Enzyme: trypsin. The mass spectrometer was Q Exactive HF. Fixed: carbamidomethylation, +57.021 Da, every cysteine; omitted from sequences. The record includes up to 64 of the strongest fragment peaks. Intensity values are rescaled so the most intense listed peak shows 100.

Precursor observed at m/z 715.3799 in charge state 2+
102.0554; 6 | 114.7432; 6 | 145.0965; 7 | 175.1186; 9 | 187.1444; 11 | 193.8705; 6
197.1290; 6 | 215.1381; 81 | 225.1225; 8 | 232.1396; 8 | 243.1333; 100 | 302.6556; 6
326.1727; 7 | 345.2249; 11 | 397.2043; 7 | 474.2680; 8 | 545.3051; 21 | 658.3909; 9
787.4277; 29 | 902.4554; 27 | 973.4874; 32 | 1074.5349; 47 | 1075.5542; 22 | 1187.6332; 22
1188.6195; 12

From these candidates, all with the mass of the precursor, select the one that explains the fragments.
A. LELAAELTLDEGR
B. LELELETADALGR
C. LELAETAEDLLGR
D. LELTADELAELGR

The answer is D.

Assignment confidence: almost certain, 99%
Peaks accounted for:
| m/z | ion |
|---|---|
| 243.1333 | b2 |
| 215.1381 | a2 |
| 1074.5349 | y10 |
| 973.4874 | y9 |
| 787.4277 | y7 |
| 902.4554 | y8 |
| 1187.6332 | y11 |
| 545.3051 | y5 |
| 345.2249 | y3 |
| 658.3909 | y6 |
| 175.1186 | y1 |
| 232.1396 | y2 |
| 474.2680 | y4 |
| 225.1225 | b2-H2O |
| 102.0554 | E immonium |